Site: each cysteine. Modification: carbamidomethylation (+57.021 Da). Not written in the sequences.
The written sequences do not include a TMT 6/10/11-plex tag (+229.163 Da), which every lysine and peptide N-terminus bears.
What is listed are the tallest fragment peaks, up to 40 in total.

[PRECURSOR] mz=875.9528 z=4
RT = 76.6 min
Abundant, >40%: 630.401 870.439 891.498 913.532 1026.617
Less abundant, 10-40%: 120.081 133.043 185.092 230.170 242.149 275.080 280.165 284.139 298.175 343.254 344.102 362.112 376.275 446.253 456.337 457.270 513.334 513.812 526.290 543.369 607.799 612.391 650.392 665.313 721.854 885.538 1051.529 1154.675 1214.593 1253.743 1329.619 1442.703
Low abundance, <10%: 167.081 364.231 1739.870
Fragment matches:
120.081  imm(F)
133.043  imm(C(cam))
167.081  internal SP-H2O
185.092  internal SP
230.170  cleaved tag
242.149  internal LQ
275.080  internal CN
280.165  internal PSL-H2O
284.139  internal PW
298.175  internal PSL
343.254  b1
344.102  internal CNS-H2O
362.112  internal CNS
376.275  y1
446.253  y6++
456.337  b2
513.334  y2
526.290  internal PSLID
543.369  b3
607.799  y8++
612.391  b4-H2O
630.401  b4
650.392  y3
665.313  y9++
721.854  y10++
870.439  y13++
885.538  a6
891.498  y6
913.532  b6
1026.617  b7
1051.529  y7
1154.675  b8
1214.593  y8
1253.743  b9
1329.619  y9
1442.703  y10
1739.870  y13
Sequence: ILSSPWLQVCNSFPSLIDYCPGSHHK [99%]
Modified residues: only the fixed ones
Theoretical neutral mass: 3499.7786 Da
Share of listed intensity explained: 96%
Backbone bonds with an ion: 17 of 25
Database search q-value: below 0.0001
Source protein: Cytochrome P450 2C29 (Cyp2c29, Q64458)
Residues: 207-232
Taxon: Mus musculus
Precursor neutral mass: 3499.782 Da
Residues whose order the peaks leave open: P5-W6, C10-F13, P14-L16, P21-S23

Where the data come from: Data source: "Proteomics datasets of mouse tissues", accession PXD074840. The sample was obtained from Mus musculus. Tissue-resolved proteome and N-glycoproteome atlas of adult male and female C57BL/6N mice across many tissues. Each tissue was analysed as a TMT 11-plex set of five males and five females plus a pooled reference. Proteins were cut into peptides with trypsin. MS/MS on Orbitrap Exploris 240, fragmentation by HCD.